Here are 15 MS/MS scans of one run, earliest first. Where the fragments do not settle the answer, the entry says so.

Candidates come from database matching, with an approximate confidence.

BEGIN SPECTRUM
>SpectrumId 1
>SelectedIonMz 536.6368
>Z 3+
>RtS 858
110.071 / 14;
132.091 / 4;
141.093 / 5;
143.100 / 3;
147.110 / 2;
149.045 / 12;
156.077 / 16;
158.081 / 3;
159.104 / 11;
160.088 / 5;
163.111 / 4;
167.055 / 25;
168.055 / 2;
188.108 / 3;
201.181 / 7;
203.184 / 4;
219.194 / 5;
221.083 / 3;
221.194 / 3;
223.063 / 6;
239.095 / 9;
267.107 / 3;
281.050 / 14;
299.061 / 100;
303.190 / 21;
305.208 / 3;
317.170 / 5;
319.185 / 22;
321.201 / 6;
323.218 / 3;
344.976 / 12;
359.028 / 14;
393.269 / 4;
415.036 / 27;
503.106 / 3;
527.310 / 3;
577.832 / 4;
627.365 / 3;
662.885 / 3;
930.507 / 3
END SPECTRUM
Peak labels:
156.08 y(1)
527.31 b(5)^2
577.83 b(6)^2
627.37 b(7)^2
662.89 b(8)^2
267.11 y(2)-17
110.07 immonium H
Ranked matches:
  (itraq8)-SGGDK(itraq8)TVAQH (0.85)
Chemical formula: C54[13C]14H114N20[15N]2O22
Monoisotopic mass: 1606.8888 Da
Bond coverage: 5 of 9
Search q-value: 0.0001
From protein: Laminin subunit gamma-1 (C7M84_012048, A0A3R7NXU5)
Protein positions: 793-802
Organism: Penaeus vannamei
Specificity: one end was not made by the enzyme

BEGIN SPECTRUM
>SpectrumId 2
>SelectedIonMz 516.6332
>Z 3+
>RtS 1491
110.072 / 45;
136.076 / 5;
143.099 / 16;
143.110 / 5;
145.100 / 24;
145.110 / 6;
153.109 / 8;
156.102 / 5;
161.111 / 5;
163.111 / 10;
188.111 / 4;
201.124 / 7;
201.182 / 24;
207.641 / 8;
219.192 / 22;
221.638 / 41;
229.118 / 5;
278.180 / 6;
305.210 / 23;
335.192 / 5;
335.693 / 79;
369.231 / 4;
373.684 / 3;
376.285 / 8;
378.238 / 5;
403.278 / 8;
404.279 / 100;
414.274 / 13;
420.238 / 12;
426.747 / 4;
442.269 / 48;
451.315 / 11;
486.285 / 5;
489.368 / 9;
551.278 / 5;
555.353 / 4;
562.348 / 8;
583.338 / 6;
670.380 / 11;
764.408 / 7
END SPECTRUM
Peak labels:
451.32 y(1)
442.27 b(1)
221.64 b(1)^2
555.35 b(2)
278.18 b(2)^2
670.38 b(3)
335.69 b(3)^2
414.27 a(1)
201.12 IN(deam)-28 internal
229.12 IN(deam) internal
110.07 immonium H
305.21 whole tag
Ranked matches:
  (itraq8)-HIN(deam)LQN(deam)AK(itraq8) (0.50)
  (itraq8)-HIN(deam)LQ(deam)NAK(itraq8) (0.15)
  (itraq8)-HIN(deam)LQNAK(itraq8) at M+1 (0.05)

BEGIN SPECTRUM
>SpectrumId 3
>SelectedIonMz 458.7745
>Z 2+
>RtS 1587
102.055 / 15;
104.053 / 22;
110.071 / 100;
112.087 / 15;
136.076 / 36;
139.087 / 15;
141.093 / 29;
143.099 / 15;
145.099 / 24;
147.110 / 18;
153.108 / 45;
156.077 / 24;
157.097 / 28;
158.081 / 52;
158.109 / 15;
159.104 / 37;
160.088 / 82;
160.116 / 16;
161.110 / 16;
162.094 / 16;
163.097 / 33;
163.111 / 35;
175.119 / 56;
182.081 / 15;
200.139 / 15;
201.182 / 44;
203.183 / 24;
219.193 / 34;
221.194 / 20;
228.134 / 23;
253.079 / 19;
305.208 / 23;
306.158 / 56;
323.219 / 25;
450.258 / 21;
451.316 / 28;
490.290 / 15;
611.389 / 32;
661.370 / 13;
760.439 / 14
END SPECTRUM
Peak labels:
175.12 y(1)
306.16 y(2)
661.37 y(5)
760.44 y(6)
611.39 b(5)
450.26 prec-17^2
102.06 immonium E
104.05 immonium M
112.09 immonium R-17
Ranked matches:
  RVILEMR (0.98)
Chemical formula: C39H73N13O10S
Monoisotopic mass: 915.5324 Da
Bond coverage: 4 of 6
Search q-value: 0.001
From protein: Putative xanthine dehydrogenase-like (C7M84_017828, A0A3R7LTW6)
Protein positions: 1208-1214
Organism: Penaeus vannamei

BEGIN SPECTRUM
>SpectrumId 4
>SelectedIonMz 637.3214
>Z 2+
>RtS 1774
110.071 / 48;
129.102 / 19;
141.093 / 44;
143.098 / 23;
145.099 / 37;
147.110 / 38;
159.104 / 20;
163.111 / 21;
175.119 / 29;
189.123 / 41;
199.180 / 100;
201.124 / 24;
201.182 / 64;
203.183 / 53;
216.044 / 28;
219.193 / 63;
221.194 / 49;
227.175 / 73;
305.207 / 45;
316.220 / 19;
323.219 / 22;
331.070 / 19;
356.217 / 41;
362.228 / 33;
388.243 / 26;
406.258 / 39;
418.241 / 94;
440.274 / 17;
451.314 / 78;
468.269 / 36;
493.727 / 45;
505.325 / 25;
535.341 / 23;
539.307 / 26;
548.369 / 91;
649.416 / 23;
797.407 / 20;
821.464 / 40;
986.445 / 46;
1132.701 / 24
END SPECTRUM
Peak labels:
189.12 y(2)
468.27 b(1)
539.31 b(2)
986.45 b(6)
440.27 a(1)
Ranked matches:
  (itraq8)-YAM(ox)DQGVVA (0.50)

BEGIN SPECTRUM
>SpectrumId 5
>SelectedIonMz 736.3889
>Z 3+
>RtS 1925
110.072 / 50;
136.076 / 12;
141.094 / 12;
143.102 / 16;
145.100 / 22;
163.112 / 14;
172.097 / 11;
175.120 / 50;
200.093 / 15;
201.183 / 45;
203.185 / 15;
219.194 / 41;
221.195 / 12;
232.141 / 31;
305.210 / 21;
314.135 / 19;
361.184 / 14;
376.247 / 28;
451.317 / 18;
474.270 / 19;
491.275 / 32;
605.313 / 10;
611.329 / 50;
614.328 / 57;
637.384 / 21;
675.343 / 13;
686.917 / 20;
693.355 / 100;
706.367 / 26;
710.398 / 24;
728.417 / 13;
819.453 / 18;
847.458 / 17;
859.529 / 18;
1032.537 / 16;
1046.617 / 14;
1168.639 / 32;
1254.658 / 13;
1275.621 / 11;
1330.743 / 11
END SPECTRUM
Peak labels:
175.12 y(1)
232.14 y(2)
361.18 y(3)
474.27 y(4)
611.33 y(5)
710.40 y(6)
847.46 y(7)
1032.54 y(9)
1275.62 y(11)
376.25 b(1)
491.28 b(2)
706.37 b(4)
819.45 b(5)
110.07 immonium H
Ranked matches:
  (itraq8)-AN(deam)NTLLNEGQHVHLEGR (0.95)
Chemical formula: C86[13C]7H151N30[15N]O31
Monoisotopic mass: 2206.1397 Da
Bond coverage: 13 of 16
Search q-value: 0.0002
From protein: I-connectin (C7M84_016129, A0A3R7NSY1)
Protein positions: 2175-2191
Organism: Penaeus vannamei

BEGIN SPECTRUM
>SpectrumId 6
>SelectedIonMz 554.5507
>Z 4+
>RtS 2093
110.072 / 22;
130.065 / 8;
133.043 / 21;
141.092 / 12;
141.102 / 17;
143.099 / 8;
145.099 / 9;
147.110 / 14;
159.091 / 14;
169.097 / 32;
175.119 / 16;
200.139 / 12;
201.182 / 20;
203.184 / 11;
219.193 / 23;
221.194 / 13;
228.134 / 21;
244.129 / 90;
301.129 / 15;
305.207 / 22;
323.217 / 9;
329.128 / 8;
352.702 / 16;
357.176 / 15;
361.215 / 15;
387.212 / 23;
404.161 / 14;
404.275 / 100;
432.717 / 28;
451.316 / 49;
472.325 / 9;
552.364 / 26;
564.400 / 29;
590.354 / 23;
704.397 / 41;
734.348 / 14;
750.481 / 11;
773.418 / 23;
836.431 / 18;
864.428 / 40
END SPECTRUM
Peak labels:
451.32 y(1)
552.36 y(2)
228.13 b(2)
734.35 b(12)^2
200.14 a(2)
110.07 immonium H
Ranked matches:
  NIQHVFIHEAYDPVTK(itraq8) (0.65)

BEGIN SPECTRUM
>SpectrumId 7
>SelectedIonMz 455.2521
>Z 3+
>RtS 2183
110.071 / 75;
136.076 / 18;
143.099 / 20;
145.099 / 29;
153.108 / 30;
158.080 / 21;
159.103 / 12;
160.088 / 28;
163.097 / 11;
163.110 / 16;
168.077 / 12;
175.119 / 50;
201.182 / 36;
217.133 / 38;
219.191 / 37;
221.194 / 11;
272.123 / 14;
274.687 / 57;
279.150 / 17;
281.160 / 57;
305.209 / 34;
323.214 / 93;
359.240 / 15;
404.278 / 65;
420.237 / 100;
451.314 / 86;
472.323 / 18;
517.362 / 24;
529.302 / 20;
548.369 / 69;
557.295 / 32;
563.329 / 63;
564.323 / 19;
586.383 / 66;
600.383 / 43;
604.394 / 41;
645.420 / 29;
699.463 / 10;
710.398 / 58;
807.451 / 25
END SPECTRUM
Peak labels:
175.12 y(1)
359.24 y(3)
563.33 y(5)
710.40 y(6)
807.45 y(7)
420.24 b(1)
557.30 b(2)
279.15 b(2)^2
529.30 a(2)
110.07 immonium H
Ranked matches:
  (itraq8)-DHPFGFIAR (0.99)
Chemical formula: C57[13C]7H94N17[15N]O15
Monoisotopic mass: 1362.7351 Da
Bond coverage: 6 of 8
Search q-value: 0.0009
From protein: Ubiquitin-conjugating enzyme E2 c (C7M84_003653, K4K334)
Protein positions: 19-27
Organism: Penaeus vannamei

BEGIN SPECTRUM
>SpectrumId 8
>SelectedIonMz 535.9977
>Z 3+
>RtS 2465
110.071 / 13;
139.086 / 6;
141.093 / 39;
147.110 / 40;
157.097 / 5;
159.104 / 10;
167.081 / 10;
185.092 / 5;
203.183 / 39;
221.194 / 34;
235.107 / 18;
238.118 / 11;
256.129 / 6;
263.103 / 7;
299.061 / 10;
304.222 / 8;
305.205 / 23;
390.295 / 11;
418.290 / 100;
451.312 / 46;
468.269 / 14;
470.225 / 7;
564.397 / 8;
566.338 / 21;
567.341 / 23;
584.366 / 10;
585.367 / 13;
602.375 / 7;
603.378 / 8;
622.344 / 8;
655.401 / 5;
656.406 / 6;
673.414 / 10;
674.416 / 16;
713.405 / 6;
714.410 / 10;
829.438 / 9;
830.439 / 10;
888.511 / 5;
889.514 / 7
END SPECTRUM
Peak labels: no assignments
Ranked matches: no reliable match

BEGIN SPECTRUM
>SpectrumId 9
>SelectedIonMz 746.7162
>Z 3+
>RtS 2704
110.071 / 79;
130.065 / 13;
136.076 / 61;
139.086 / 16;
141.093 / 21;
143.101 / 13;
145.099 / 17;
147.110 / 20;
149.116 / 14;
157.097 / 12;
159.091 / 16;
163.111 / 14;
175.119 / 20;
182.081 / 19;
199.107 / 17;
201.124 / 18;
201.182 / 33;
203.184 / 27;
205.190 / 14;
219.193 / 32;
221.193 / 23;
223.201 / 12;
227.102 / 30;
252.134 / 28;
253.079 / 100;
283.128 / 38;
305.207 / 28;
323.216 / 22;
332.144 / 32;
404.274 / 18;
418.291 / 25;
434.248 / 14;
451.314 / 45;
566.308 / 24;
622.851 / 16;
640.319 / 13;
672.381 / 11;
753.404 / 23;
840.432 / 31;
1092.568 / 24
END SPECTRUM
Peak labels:
332.14 y(3)
753.40 b(4)
566.31 b(7)^2
622.85 b(8)^2
672.38 b(9)^2
110.07 immonium H
136.08 immonium Y
Ranked matches:
  (itraq8)-YGIDQLHLVQGSYQPES (0.65)

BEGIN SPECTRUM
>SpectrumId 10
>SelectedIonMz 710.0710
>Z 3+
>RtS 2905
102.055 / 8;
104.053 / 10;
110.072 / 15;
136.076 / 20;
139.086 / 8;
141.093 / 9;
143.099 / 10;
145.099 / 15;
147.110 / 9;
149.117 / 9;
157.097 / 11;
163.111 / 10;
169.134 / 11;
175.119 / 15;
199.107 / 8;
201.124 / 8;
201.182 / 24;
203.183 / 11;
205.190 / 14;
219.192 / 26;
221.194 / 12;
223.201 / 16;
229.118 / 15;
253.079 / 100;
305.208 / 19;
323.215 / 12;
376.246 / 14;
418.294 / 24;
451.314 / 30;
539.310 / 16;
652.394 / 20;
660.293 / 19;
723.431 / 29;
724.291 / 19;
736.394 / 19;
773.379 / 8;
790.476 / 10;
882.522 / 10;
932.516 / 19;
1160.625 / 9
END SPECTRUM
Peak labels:
376.25 b(1)
539.31 b(2)
652.39 b(3)
723.43 b(4)
1160.63 y(8)-17
102.06 immonium E
136.08 immonium Y
Ranked matches:
  (itraq8)-AYLAIDAGQDK(itraq8)EIL (0.45)

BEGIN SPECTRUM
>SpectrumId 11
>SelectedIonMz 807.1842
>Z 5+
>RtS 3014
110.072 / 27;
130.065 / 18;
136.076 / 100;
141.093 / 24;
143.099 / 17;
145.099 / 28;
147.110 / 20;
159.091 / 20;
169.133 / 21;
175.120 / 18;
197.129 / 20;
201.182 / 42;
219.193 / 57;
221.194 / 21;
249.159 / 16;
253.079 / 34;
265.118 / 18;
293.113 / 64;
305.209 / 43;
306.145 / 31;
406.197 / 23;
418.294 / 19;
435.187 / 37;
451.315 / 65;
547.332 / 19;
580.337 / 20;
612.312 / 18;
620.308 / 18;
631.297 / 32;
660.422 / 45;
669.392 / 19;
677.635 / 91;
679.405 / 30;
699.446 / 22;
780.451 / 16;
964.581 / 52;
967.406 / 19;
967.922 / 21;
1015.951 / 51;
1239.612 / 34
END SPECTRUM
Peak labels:
175.12 y(1)
631.30 y(5)
967.41 y(16)^2
1015.95 y(17)^2
677.64 y(17)^3
580.34 b(3)
679.41 b(4)
780.45 b(5)
1239.61 b(10)
406.20 LYE internal
110.07 immonium H
136.08 immonium Y
Ranked matches:
  (itraq8)-GAFVTTDGGELMLYELPPVEVHSC(cam)DQNHPC(cam)QAR (0.90)
Chemical formula: C166[13C]7H267N48[15N]O56S3
Monoisotopic mass: 4030.8919 Da
Bond coverage: 8 of 32
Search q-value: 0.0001
From protein: Uncharacterized protein (C7M84_005657, A0A423TH11)
Protein positions: 25-57
Organism: Penaeus vannamei
Specificity: one end was not made by the enzyme

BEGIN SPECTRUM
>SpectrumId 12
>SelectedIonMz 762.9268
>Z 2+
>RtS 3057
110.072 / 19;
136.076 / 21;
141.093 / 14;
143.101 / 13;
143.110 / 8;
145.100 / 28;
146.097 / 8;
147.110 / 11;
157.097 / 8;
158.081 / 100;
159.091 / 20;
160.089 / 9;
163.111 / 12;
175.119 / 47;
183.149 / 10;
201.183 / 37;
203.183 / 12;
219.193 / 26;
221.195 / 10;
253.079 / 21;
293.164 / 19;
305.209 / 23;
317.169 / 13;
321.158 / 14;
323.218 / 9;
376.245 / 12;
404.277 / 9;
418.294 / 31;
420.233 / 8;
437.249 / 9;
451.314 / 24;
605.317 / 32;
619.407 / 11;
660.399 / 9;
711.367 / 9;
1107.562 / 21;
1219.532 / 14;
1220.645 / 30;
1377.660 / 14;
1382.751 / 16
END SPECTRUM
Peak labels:
175.12 y(1)
437.25 y(3)
1107.56 y(8)
418.29 b(1)
660.40 b(3)
321.16 y(2)-17
136.08 immonium Y
159.09 immonium W
Ranked matches:
  (itraq8)-INQWIEVYR (0.95)
Chemical formula: C64[13C]7H109N18[15N]O18
Monoisotopic mass: 1523.8403 Da
Bond coverage: 4 of 8
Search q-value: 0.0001
From protein: Peflin (C7M84_015689, A0A423SQ53)
Protein positions: 69-77
Organism: Penaeus vannamei
Specificity: one end was not made by the enzyme

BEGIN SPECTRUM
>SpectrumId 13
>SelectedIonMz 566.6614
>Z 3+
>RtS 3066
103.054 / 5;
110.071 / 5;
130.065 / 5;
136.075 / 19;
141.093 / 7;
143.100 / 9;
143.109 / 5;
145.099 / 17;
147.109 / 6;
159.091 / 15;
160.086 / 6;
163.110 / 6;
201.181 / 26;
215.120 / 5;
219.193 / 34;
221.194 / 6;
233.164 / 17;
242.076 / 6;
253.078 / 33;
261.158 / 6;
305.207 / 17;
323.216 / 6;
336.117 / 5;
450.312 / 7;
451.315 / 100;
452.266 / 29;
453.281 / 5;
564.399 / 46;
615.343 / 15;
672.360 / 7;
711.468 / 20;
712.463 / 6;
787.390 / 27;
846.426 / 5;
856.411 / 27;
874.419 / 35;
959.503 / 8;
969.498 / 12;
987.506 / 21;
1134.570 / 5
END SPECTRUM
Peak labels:
451.32 y(1)
564.40 y(2)
711.47 y(3)
615.34 b(2)
672.36 b(3)
787.39 b(4)
874.42 b(5)
987.51 b(6)
1134.57 b(7)
856.41 b(5)-18
969.50 b(6)-18
846.43 a(5)
959.50 a(6)
233.16 LF-28 internal
261.16 LF internal
336.12 YGD internal
136.08 immonium Y
Ranked matches:
  (itraq8)-FYGDSLFLK(itraq8) (0.99)
Chemical formula: C68[13C]14H124N16[15N]2O20
Monoisotopic mass: 1696.9650 Da
Bond coverage: 7 of 8
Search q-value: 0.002
From protein: Putative thiopurine S-methyltransferase (C7M84_021881, A0A3R7PXU5)
Protein positions: 31-39
Organism: Penaeus vannamei
Specificity: one end was not made by the enzyme

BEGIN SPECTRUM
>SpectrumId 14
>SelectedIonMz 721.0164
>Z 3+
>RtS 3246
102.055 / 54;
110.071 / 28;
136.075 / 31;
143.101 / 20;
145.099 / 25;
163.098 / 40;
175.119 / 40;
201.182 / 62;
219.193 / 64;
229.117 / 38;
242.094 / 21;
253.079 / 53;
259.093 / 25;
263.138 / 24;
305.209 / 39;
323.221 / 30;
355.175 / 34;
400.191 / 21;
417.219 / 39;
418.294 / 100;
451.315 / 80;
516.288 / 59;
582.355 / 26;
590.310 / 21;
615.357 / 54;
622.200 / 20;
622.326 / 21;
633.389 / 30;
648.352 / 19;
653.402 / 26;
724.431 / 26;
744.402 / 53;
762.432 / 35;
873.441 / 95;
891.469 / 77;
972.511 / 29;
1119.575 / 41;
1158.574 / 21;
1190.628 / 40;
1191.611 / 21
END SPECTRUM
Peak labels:
451.32 y(1)
582.36 y(2)
653.40 y(3)
724.43 y(4)
648.35 y(9)^2
622.20 b(5)
102.06 immonium E
305.21 whole tag
Ranked matches:
  M(ox)EDTEPFSEELLAAMK(itraq8) (0.85)
Chemical formula: C86[13C]7H149N20[15N]O33S2
Monoisotopic mass: 2160.0273 Da
Bond coverage: 6 of 15
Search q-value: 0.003

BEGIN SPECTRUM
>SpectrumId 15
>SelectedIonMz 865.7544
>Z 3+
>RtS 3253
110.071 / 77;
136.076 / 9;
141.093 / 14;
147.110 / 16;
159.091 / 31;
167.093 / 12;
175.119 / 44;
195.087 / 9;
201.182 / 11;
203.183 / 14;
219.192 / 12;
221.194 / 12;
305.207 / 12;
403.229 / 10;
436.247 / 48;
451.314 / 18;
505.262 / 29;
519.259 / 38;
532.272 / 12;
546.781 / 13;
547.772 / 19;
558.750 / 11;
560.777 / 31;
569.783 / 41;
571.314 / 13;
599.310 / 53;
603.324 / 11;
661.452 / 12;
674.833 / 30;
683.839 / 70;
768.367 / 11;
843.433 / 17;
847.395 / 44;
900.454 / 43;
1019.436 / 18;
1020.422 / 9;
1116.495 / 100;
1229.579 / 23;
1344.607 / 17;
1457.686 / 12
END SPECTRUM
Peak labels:
175.12 y(1)
403.23 y(3)
532.27 y(4)
847.40 y(6)
1019.44 y(8)
1116.50 y(9)
558.75 y(9)^2
1229.58 y(10)
1344.61 y(11)
1457.69 y(12)
436.25 b(1)
599.31 b(2)
843.43 b(4)
900.45 b(5)
519.26 b(6)^2
569.78 b(7)^2
683.84 b(9)^2
560.78 b(7)-18^2
674.83 b(9)-18^2
571.31 a(2)
167.09 GH-28 internal
195.09 GH internal
110.07 immonium H
136.08 immonium Y
159.09 immonium W
Ranked matches:
  (itraq8)-MYPFGHTLDLPGDWEELDR (0.99)
Chemical formula: C111[13C]7H171N28[15N]O35S
Monoisotopic mass: 2594.2418 Da
Bond coverage: 14 of 18
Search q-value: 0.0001
From protein: Carboxypeptidase B (C7M84_014289, A0A423STW6)
Protein positions: 60-78
Organism: Penaeus vannamei
Specificity: one end was not made by the enzyme

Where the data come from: Species sampled: Penaeus vannamei. Sample details: material: hepatopancreas; treatment: white spot syndrome virus infection; time: 12 h post infection. Proteins were cut into peptides with trypsin. Instrument | Q Exactive HF.